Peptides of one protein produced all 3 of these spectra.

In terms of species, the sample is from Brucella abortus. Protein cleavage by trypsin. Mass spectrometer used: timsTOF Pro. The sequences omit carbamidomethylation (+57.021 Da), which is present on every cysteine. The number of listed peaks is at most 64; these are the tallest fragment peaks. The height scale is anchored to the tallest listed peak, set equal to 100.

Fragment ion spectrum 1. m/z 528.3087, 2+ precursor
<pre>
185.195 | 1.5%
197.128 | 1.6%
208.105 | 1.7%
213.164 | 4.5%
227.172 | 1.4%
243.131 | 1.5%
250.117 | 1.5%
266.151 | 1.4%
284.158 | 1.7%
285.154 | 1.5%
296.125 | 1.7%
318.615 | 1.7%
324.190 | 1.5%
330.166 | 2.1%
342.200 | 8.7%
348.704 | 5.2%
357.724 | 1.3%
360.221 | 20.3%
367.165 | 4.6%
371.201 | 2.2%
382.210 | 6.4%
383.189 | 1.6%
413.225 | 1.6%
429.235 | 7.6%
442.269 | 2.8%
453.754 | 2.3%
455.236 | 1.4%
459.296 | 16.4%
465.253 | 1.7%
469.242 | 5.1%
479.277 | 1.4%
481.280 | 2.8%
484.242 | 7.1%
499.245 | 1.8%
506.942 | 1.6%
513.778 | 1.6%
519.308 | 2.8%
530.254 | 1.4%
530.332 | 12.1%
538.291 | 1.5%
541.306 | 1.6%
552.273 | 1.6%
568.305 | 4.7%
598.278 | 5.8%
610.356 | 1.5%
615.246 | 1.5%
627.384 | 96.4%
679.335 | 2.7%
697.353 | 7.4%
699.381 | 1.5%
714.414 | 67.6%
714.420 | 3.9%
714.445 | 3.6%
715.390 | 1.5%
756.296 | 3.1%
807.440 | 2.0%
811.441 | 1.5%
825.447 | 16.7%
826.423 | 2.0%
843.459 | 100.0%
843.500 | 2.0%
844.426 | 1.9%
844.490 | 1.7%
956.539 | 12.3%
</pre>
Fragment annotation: 360.221 y3+ +NVK, 459.296 y4+ +V, 530.332 y5+ +A, 627.384 y6+ +P, 714.414 y7+ +S, 843.459 y8+ +E, 956.539 y9+ +L, 213.164 b2+ +VL, 342.200 b3+ +E, 429.235 b4+ +S, 442.269 y4-NH3+, 610.356 y6-NH3+, 348.704 y7-H2O++, 825.447 y8-H2O+, 826.423 y8-NH3+, 413.225 y8-H2O++, 324.190 b3-H2O+, 519.308 prec-H2O++, 285.154 internal AVN, 330.166 internal LES, 382.210 internal PAVN, 481.280 internal PAVNV
Rank 1: VLESPAVNVK
ID confidence: firm

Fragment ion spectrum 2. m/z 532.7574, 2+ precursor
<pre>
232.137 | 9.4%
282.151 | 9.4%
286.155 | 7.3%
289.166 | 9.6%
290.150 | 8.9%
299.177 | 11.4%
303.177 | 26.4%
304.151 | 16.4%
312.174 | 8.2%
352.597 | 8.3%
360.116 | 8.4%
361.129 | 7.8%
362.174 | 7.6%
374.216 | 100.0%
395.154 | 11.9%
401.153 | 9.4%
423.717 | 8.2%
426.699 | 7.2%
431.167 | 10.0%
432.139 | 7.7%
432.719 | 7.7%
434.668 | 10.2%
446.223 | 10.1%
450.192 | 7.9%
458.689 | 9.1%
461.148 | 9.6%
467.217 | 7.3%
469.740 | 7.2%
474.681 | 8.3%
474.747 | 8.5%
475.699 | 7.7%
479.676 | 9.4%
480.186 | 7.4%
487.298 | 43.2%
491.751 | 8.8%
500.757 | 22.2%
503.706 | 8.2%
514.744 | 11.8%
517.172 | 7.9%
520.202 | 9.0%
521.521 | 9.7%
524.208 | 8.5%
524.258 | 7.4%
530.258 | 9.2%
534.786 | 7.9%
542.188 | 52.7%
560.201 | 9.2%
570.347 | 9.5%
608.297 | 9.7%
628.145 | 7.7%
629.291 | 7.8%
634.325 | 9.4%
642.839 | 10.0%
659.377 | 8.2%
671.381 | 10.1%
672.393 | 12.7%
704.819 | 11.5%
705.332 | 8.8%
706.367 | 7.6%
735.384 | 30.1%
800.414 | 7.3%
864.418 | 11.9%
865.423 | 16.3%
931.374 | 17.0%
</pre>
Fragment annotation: 232.137 y2+ +GR, 303.177 y3+ +A, 374.216 y4+ +A, 487.298 y5+ +I, 634.325 y6+ +M[Oxidation], 735.384 y7+ +T, 864.418 y8+ +E, 432.719 y8++, 286.155 y3-NH3+, 671.381 y7-CH4SO+, 423.717 y8-H2O++, 560.201 b5-H2O+, 500.757 prec-CH4SO++, 362.174 internal TM[Oxidation]I
Rank 1: EAETM[Oxidation]IAAGR
ID confidence: firm

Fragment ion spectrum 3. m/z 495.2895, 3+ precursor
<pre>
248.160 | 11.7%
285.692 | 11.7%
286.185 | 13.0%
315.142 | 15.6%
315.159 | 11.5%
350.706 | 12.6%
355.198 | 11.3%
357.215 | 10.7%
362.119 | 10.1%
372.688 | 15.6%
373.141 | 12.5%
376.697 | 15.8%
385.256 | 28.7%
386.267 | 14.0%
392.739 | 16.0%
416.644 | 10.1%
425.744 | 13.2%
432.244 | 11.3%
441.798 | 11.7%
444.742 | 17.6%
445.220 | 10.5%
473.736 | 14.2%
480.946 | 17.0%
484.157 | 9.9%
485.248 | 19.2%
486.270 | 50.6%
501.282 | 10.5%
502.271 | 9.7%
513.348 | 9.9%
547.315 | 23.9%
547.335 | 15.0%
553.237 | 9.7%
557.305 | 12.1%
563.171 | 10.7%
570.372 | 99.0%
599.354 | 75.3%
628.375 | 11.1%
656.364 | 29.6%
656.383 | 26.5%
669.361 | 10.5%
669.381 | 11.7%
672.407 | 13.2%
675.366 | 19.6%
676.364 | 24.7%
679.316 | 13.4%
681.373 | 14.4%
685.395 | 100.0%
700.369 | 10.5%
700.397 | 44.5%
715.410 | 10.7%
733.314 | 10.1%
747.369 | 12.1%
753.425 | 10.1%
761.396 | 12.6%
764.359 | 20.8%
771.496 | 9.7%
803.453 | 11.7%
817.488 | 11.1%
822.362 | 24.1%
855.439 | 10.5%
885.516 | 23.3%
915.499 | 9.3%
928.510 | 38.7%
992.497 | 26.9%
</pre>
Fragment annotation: 385.256 y3+ +PLR, 513.348 y4+ +K, 570.372 y5+ +G, 285.692 y5++, 685.395 y6+ +D, 392.739 y7++ +V, 885.516 y8+ +T, 486.270 b4+, 599.354 b5+ +I, 700.397 b6+ +T, 350.706 b6++, 547.335 y10-H2O++, 672.407 a6+
Rank 1: RTDIITVDGKPLR
ID confidence: firm

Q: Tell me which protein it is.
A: Pseudouridine synthase (BruAb2_0201, Q579N9).

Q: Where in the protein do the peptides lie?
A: EAETMIAAGR (90-99), VLESPAVNVK (106-115), RTDIITVDGKPLR (116-128).

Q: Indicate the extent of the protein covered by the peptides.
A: They cover 33 of 581 residues (6%).